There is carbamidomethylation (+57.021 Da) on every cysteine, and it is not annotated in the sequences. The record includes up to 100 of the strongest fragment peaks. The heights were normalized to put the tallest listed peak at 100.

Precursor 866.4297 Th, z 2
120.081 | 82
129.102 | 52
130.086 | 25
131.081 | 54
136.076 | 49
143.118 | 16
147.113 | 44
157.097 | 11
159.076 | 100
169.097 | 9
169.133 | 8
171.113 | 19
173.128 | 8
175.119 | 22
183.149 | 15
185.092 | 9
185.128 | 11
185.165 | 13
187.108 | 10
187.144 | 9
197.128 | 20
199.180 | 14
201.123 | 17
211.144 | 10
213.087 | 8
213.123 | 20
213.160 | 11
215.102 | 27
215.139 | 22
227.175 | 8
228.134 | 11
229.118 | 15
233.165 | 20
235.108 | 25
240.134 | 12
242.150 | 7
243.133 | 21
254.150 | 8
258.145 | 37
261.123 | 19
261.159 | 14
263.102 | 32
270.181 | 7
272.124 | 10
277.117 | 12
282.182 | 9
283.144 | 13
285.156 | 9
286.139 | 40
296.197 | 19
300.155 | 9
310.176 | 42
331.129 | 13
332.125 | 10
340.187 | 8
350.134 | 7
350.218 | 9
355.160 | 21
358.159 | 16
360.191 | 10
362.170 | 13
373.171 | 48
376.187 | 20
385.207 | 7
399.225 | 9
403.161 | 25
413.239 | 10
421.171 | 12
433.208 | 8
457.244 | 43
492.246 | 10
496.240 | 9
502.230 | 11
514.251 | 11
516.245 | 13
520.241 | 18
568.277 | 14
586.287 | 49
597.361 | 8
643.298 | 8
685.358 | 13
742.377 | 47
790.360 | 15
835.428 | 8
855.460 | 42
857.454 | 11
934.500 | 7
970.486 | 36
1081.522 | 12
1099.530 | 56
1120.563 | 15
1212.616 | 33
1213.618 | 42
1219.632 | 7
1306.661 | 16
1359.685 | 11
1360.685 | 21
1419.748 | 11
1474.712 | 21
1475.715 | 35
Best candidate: SAVDFLEDLGVEFYK, 0.99
Modifications: none
Monoisotopic mass: 1730.8403 Da
Precursor error: +2.6 ppm
Explained intensity: 72%
Bond coverage: 13 of 14
Species: Acetivibrio thermocellus
Measured neutral mass: 1730.845 Da
Peak identities: 147.113 [y1]; 310.176 [y2]; 457.244 [y3]; 586.287 [y4]; 685.358 [y5]; 742.377 [y6]; 855.460 [y7]; 970.486 [y8]; 1099.530 [y9]; 1212.616 [y10]; 1359.685 [y11]; 1474.712 [y12]; 159.076 [b2]; 258.145 [b3]; 373.171 [b4]; 520.241 [b5]; 129.102 [y1-H2O]; 130.086 [y1-NH3]; 568.277 [y4-H2O]; 1081.522 [y9-H2O]; 240.134 [b3-H2O]; 355.160 [b4-H2O]; 502.230 [b5-H2O]; 131.081 [a2]; 492.246 [a5]; 143.118 [internal AV-CO]; 157.097 [internal GV]; 171.113 [internal AV]; 187.108 [internal VD-CO]; 201.123 [internal DL-CO]; 215.102 [internal VD]; 215.139 [internal LE-CO]; 229.118 [internal DL]; 233.165 [internal FL-CO]; 235.108 [internal DF-CO]; 243.133 [internal LE]; 261.159 [internal FL]; 263.102 [internal DF]; 270.181 [internal LGV]; 277.117 [internal EF]; 286.139 [internal AVD]; 358.159 [internal LED]; 362.170 [internal VDF]; 376.187 [internal DFL]; 385.207 [internal DLGV]; 399.225 [internal LGVE]; 433.208 [internal AVDF]; 120.081 [F immonium]; 136.076 [Y immonium]; 1213.618 [y10 iso1]; 1475.715 [y12 iso1]

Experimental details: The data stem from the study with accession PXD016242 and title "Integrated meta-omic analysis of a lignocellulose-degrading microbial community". Protease: trypsin. Fragmentation was carried out by HCD, with Q Exactive as the instrument.